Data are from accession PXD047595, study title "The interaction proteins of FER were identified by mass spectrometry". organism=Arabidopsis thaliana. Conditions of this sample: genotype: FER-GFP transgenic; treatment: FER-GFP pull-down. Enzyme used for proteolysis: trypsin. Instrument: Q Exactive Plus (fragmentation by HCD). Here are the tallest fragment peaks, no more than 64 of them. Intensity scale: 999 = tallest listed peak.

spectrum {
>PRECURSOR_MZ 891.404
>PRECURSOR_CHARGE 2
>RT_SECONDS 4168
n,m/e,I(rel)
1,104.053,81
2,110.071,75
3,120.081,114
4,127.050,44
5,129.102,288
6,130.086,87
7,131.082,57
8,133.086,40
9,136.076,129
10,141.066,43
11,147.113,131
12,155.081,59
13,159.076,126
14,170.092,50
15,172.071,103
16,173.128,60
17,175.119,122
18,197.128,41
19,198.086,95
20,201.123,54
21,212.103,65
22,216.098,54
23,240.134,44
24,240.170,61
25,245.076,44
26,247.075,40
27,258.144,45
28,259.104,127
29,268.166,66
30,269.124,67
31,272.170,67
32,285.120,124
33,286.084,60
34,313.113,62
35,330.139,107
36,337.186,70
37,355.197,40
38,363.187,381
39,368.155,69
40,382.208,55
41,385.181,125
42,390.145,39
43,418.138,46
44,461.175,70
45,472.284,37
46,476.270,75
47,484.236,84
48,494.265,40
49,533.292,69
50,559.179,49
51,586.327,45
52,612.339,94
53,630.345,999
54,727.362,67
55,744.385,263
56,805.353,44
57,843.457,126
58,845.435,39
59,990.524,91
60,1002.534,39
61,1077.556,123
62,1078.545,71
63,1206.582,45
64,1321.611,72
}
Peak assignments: 104.053 -> Imm-M | 120.081 -> Imm-F | 129.102 -> y1-18 | 130.086 -> y1-17 | 131.082 -> a2 | 141.066 -> b2-18 | 147.113 -> y1 | 155.081 -> int. PG | 159.076 -> b2 | 172.071 -> int. GN | 173.128 -> int. IS-28 | 198.086 -> b3-18 | 201.123 -> int. IS | 212.103 -> int. NP | 216.098 -> b3 | 245.076 -> int. DE | 247.075 -> int. MD | 258.144 -> y2-18 | 259.104 -> int. SGN | 268.166 -> int. PGI | 269.124 -> int. NPG | 313.113 -> b4-17 | 330.139 -> b4 | 355.197 -> int. PGIS | 363.187 -> y3 | 382.208 -> int. NPGI | 390.145 -> int. SGNM | 418.138 -> int. GNMD | 476.270 -> y4 | 484.236 -> int. PGISE | 533.292 -> y5 | 559.179 -> b6-17 | 612.339 -> y6-18 | 630.345 -> y6 | 727.362 -> y7-17 | 744.385 -> y7 | 843.457 -> y8 | 990.524 -> y9 | 1077.556 -> y10
Ranked matches:
- ASGNMDESFVNPGISEK (prob. 0.99)
Theoretical neutral mass: 1780.7938 Da; Intensity explained: 74%; Measured neutral mass: 1780.793 Da; Stretches of unproven order: A1-S2, M5-E7, S15-E16